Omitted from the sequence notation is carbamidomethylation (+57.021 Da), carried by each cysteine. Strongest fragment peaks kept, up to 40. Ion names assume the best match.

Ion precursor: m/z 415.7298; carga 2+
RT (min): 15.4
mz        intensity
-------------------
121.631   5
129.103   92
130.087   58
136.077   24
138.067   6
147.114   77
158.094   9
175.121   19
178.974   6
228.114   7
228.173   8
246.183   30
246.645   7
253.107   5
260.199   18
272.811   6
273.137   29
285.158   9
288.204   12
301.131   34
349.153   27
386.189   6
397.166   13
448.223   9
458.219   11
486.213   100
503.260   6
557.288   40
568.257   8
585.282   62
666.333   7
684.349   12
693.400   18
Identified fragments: 486.21 (b4), 129.10 (y1-18), 147.11 (y1), 585.28 (b5), 130.09 (y1-17), 557.29 (a5), 301.13 (b2), 246.18 (y2), 273.14 (a2), 349.15 (internal-YNA), 136.08 (immonium Y), 693.40 (y6), 397.17 (b3-18), 684.35 (b6), 458.22 (a4), 285.16 (internal-NAV), 448.22 (internal-YNAV), 228.17 (y2-18), 568.26 (b5-17)
Ranked matches:
- HYNAVVK (almost certain, 98%)
Modifications: none | Formula: C38H59N11O10 | Precursor mass error: +0.5 ppm | Bonds covered: 5 of 6 | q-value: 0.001 | Order not fixed by the main ion series: N3-A4

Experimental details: Peptides were generated by digestion with trypsin. Tandem mass spectra were obtained on Orbitrap Exploris 480 by means of HCD fragmentation.